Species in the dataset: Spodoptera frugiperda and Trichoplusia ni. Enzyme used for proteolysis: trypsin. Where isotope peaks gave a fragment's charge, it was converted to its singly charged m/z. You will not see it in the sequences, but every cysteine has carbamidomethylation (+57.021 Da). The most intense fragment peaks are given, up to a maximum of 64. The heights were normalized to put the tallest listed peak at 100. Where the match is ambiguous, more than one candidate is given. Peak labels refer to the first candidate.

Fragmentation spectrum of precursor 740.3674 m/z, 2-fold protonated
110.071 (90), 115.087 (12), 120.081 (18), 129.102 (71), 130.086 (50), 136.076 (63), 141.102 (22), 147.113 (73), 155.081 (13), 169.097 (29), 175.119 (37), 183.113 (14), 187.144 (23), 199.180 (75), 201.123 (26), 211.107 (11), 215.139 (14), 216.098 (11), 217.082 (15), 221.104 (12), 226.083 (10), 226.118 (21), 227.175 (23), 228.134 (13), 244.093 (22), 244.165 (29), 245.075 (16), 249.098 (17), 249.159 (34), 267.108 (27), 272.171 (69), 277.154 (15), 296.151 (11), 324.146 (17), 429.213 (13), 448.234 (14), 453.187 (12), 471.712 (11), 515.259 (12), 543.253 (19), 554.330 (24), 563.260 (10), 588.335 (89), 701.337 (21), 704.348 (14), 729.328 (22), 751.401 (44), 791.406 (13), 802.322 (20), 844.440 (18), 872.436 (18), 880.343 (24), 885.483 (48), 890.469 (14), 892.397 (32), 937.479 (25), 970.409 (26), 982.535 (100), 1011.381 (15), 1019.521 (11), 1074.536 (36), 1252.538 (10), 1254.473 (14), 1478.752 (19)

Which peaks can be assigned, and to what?
* 147.113 = y1 +K
* 588.335 = y6
* 751.401 = y7 +Y
* 937.479 = y8 +W
* 1074.536 = y9 +H
* 277.154 = b2 +LY
* 543.253 = b4 +EH
* 729.328 = b5 +W
* 892.397 = b6 +Y
* 129.102 = y1-H2O
* 130.086 = y1-NH3
* 249.159 = a2
* 515.259 = a4
* 701.337 = a5
* 453.187 = internal EHW
* 110.071 = imm(H)
* 136.076 = imm(Y)

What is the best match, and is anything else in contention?
LYEHWYPGSSIK [high]

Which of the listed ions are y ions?
y1, y6, y7, y8 and y9.

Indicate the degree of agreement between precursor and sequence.
That is an error of +0.6 ppm, since the calculated m/z is 740.3670.

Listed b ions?
b2, b4, b5 and b6.

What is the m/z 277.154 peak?
m/z 277.154 is b2: the first 2 residues (LY), charge 1+.